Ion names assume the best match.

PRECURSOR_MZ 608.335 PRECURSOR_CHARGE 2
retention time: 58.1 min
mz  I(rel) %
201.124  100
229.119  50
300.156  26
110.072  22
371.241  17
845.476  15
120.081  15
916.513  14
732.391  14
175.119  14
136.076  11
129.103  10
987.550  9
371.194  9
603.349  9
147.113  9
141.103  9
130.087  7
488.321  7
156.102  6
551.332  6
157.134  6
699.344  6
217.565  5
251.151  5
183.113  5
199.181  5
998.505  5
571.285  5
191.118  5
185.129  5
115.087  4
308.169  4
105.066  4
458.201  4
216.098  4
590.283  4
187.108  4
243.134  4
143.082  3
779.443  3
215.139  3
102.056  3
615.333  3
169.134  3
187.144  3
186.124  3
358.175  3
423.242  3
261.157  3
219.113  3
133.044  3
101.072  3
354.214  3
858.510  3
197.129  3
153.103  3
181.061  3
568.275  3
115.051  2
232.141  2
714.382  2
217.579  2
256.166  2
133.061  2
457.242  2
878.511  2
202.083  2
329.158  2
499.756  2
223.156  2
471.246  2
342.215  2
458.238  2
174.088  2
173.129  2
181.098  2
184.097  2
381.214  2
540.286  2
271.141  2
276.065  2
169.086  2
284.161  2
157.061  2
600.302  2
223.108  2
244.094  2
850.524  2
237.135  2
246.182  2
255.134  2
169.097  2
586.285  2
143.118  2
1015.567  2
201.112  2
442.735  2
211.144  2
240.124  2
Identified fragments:
147.113	y(1)+ +K
246.182	y(2)+ +V
488.321	y(3)+ +K[GG]
603.349	y(4)+ +D
732.391	y(5)+ +E
845.476	y(6)+ +L
423.242	y(6)++
916.513	y(7)+ +A
987.550	y(8)+ +A
229.119	b(2)+ +DL
300.156	b(3)+ +A
371.194	b(4)+ +A
129.103	y(1)-H2O+
130.087	y(1)-NH3+
714.382	y(5)-H2O+
201.124	a(2)+
115.087	internal AA-CO
143.082	internal AA
157.134	internal LA-CO
185.129	internal LA
215.139	internal LE-CO
243.134	internal LE
256.166	internal LAA
342.215	internal K[GG]V
358.175	internal DK[GG]
457.242	internal DK[GG]V
586.285	internal EDK[GG]V
600.302	internal LEDK[GG]
102.056	Imm-E
ID: DLAALEDK[GG]VK, very strong, 99%
Mods: a diglycine remnant of ubiquitin on K8
Cleavages seen: 8 of 9
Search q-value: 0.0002
Protein match: Spectrin alpha chain, non-erythrocytic 1 (SPTAN1, Q13813)
Protein positions: 303-312

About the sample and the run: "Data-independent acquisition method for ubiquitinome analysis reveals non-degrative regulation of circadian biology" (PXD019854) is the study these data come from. The analysed material came from Homo sapiens. Sample details: strain: U2OS; material: cells; treatment: MG132 (proteasome inhibitor); dose: 10 µM; time: 4 h; medium: DMEM with 10% fetal bovine serum; extract: diGly (K-ε-GG) antibody enrichment; fraction: pool P1. enzyme=trypsin. Instrument: Q Exactive; fragmentation: HCD.